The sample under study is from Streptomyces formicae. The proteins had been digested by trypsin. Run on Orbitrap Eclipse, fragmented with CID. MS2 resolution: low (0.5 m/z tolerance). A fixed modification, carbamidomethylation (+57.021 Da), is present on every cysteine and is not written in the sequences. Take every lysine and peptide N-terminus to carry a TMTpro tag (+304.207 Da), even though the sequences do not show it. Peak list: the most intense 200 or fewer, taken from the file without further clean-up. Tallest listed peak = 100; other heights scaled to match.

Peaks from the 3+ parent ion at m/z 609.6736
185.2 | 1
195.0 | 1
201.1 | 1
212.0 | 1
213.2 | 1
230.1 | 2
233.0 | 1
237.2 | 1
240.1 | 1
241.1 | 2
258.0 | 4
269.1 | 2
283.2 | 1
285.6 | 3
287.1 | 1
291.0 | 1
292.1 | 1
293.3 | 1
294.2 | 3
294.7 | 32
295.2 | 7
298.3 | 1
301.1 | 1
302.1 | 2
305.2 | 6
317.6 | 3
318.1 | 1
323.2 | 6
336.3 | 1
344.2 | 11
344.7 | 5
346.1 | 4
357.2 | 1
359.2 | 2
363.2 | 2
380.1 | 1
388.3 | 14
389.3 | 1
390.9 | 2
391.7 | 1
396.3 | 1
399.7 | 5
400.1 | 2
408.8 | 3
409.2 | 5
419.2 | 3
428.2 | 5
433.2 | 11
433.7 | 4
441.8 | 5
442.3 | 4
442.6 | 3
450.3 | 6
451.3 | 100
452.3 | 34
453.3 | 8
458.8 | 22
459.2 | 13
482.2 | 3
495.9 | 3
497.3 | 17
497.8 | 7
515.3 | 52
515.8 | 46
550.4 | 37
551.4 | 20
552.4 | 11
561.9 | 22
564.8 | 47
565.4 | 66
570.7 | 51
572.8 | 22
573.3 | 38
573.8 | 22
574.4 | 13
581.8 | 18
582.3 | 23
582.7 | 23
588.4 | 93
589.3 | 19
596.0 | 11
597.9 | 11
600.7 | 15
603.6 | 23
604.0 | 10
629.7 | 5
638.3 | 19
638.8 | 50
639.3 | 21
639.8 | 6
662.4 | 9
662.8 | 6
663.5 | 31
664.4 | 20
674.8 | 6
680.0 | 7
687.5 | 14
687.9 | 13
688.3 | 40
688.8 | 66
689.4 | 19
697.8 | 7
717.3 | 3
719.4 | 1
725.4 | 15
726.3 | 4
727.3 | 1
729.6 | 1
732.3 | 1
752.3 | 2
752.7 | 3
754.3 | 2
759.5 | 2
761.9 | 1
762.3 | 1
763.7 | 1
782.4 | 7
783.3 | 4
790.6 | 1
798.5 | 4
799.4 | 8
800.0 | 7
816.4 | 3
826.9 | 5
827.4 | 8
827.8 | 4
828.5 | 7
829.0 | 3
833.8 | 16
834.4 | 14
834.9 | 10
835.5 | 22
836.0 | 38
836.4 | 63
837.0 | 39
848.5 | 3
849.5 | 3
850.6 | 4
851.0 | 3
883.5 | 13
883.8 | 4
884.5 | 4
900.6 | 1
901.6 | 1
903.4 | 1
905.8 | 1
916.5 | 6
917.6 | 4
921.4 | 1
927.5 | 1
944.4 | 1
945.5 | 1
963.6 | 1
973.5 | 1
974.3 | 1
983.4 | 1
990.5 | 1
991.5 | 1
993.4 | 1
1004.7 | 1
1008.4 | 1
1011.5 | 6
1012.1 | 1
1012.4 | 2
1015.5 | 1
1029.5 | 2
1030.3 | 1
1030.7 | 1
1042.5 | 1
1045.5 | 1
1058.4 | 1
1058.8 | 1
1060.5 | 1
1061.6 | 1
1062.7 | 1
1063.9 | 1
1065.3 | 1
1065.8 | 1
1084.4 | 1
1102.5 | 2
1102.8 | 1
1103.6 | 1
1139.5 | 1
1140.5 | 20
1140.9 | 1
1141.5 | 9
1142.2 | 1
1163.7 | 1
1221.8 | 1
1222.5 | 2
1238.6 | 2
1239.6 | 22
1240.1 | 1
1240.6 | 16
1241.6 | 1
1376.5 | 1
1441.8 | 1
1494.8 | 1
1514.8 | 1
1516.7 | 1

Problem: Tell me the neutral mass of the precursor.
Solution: 1825.999 Da. Working: subtract the proton mass 1.00728 from the m/z, then multiply by 3.

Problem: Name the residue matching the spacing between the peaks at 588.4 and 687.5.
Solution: That is a gap of 99.1, so it matches valine (V) (residue mass 99.1).

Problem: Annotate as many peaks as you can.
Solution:
294.7  y2 2+
344.2  y3 2+
408.8  y4 2+
442.3  b5 2+
451.3  y1
459.2  y9 3+
497.3  b6-H2O 2+
561.9  b7-H2O 2+
565.4  b2
570.7  b7 2+
588.4  y2
589.3  y2 iso1
603.6  p-H2O 3+
687.5  y3
688.3  y9 2+
725.4  b3
726.3  b3 iso1
782.4  b4
783.3  b4 iso1
798.5  y4-H2O
816.4  y4
883.5  b5
1011.5  b6
1140.5  b7
1239.6  b8

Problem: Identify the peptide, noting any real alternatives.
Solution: FICGTQEVHK 99%

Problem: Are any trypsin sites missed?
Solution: The peptide contains none.